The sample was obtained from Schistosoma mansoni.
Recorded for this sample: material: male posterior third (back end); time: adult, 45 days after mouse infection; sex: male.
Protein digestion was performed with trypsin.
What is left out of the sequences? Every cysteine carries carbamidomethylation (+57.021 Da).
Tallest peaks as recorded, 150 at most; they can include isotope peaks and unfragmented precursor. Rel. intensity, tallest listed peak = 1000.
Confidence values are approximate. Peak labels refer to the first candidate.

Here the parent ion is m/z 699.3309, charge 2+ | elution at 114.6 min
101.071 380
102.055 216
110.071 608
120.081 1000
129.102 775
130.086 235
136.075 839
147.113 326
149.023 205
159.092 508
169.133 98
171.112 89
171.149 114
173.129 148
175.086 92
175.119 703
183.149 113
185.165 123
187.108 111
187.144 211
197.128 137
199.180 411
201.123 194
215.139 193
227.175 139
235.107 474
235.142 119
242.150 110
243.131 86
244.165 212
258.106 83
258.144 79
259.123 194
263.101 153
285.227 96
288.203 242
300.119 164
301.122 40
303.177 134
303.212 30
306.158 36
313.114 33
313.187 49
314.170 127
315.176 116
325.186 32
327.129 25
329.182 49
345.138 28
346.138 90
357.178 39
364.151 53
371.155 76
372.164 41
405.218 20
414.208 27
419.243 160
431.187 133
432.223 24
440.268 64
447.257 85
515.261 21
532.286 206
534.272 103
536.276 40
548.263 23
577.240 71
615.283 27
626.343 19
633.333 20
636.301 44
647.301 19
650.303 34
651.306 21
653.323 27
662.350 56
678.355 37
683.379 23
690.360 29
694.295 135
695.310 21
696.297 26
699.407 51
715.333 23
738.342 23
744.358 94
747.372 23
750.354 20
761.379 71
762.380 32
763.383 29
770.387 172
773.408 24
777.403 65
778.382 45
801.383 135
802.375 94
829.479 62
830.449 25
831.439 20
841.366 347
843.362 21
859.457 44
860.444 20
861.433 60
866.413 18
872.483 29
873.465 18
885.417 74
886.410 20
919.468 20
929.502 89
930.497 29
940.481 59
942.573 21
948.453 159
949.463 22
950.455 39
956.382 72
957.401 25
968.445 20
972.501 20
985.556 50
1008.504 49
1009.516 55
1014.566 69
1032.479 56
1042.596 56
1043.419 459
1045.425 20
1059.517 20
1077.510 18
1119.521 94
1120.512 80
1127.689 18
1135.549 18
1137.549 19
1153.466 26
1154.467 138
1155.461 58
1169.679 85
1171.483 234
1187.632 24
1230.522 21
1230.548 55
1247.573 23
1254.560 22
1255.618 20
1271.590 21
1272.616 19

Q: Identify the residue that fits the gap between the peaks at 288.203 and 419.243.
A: The peaks are 131.040 apart, matching methionine (M) with residue mass 131.040.

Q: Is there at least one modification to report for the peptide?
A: No, none.

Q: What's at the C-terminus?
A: It is arginine (R).

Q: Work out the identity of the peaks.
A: Q immonium = 101.071, F immonium = 120.081, y1 = 175.119, a2 = 199.180, b2 = 227.175, y2 = 288.203, internal-LQS = 329.182, y3 = 419.243, y4 = 534.272, y9-H2O(2+) = 577.240, y5 = 694.295, y6 = 841.366, y7 = 956.382, y8 = 1043.419, y9-H2O = 1153.466, y9-NH3 = 1154.467, y9-NH3 iso1 = 1155.461, y9 = 1171.483

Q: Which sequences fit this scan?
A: ILQSDFCDMIR 99%

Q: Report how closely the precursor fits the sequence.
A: That is an error of -0.5 ppm, since the calculated m/z is 699.3312.